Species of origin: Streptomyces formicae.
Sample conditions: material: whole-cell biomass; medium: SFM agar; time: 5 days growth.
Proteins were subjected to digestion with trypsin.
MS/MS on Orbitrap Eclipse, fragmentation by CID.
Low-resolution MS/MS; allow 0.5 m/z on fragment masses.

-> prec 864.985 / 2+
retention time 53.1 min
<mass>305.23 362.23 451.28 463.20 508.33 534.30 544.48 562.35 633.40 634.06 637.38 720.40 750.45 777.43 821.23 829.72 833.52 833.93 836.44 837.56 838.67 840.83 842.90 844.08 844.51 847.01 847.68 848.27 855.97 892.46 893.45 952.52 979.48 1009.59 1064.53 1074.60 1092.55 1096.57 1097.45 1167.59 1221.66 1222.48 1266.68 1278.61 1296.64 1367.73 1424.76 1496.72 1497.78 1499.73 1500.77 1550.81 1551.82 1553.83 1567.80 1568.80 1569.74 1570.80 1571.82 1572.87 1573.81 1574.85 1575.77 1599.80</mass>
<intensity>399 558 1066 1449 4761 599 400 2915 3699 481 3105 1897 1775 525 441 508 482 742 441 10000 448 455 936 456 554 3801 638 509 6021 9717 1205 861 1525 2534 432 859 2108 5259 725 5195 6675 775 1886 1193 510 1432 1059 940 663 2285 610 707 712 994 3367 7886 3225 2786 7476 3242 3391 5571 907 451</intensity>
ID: (+304.21)-GTVASGDSLEGK(+304.21)
Assignment confidence: confident, 99%
Not ruled out: none found
Backbone bonds with an ion: 11 of 11
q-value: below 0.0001
From protein: Uncharacterized protein (KY5_2297c, A0A291Q747)
Protein positions: 129-140
Species: Streptomyces formicae
Observed mass: 1727.955 Da
Residues whose order the peaks leave open: none
Fragment ions: 837.56 -> y5; 892.46 -> b7; 1221.66 -> b10; 855.97 -> parent-H2O^2; 1096.57 -> y8; 1167.59 -> y9; 508.33 -> y2; 633.40 -> b4; 637.38 -> y3; 562.35 -> b3; 1009.59 -> y7; 1092.55 -> b9; 720.40 -> b5; 1266.68 -> y10; 750.45 -> y4; 979.48 -> b8; 463.20 -> b2; 1367.73 -> y11; 893.45 -> b7 13C; 1278.61 -> b11; 451.28 -> y1; 952.52 -> y6; 1074.60 -> b9-H2O; 1222.48 -> b10 13C; 1097.45 -> y8 13C; 534.30 -> a3; 362.23 -> b1; 777.43 -> b6; 634.06 -> y10^2; 838.67 -> y5 13C; 1064.53 -> a9; 544.48 -> b3-H2O